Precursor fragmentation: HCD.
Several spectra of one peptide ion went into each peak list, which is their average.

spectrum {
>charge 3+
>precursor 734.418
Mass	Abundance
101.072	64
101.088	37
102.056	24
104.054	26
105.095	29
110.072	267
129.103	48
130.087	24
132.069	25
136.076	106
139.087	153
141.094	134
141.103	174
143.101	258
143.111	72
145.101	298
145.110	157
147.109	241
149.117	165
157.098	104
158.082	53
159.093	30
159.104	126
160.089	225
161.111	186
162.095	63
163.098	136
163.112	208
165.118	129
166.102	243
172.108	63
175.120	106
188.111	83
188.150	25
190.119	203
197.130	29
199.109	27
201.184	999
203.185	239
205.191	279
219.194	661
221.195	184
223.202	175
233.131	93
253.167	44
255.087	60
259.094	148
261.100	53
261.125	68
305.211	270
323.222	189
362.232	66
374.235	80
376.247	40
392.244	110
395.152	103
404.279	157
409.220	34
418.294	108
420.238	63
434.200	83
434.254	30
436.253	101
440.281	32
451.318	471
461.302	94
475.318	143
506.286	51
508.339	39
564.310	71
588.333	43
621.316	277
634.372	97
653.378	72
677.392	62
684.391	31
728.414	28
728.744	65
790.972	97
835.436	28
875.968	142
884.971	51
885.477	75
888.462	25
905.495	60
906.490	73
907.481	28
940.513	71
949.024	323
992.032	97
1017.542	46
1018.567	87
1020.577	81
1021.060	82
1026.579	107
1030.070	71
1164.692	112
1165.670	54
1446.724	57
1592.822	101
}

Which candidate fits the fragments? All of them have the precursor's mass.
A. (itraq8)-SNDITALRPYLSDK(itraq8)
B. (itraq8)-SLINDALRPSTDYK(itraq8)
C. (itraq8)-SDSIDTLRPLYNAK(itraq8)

A, namely (itraq8)-SNDITALRPYLSDK(itraq8). Matched b and y ion counts: 12 for A, 4 for B and 5 for C.

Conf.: almost certain
Ions assigned: 136.08 -> imm(Y), 305.21 -> whole tag, 392.24 -> b1, 451.32 -> y1, 506.29 -> b2, 588.33 -> b8++, 621.32 -> b3, 653.38 -> y3, 728.41 -> precursor-H2O+++, 728.74 -> precursor-NH3+++, 790.97 -> y11++, 835.44 -> b5, 875.97 -> b13++, 888.46 -> b6-H2O, 905.50 -> y13++, 906.49 -> b6, 907.48 -> b6 isotope, 1026.58 -> y6, 1165.67 -> y7-NH3